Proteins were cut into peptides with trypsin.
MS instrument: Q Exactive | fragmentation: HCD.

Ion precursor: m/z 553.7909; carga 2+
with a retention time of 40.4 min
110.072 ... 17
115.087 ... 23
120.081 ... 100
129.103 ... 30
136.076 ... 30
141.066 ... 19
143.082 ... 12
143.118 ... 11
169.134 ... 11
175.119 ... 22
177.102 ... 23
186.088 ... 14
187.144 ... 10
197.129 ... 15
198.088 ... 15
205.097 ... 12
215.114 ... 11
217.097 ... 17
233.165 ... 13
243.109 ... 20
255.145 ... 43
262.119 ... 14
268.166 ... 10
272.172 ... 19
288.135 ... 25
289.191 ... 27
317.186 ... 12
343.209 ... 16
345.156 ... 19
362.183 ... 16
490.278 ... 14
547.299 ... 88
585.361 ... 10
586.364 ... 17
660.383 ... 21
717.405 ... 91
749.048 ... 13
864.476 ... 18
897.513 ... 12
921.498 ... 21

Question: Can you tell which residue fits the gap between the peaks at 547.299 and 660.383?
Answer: Delta = 113.084; match: leucine or isoleucine (L/I) (residue mass 113.084).

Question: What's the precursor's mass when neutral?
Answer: 1105.567 Da [(m/z − 1.00728) × 2].

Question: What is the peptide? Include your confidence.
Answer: GGAGFGLGFAPR
Confidence in the match: 99%

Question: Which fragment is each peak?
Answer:
mz,ion
120.081,Imm-F
175.119,y(1)
177.102,internal-GF-CO
186.088,b(3)
205.097,internal-GF
215.114,a(4)
243.109,b(4)
255.145,y(2)-NH3
262.119,internal-GFG
272.172,y(2)
343.209,y(3)
490.278,y(4)
547.299,y(5)
660.383,y(6)
717.405,y(7)
864.476,y(8)
921.498,y(9)

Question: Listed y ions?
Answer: y1, y2, y3, y4, y5, y6, y7, y8 and y9.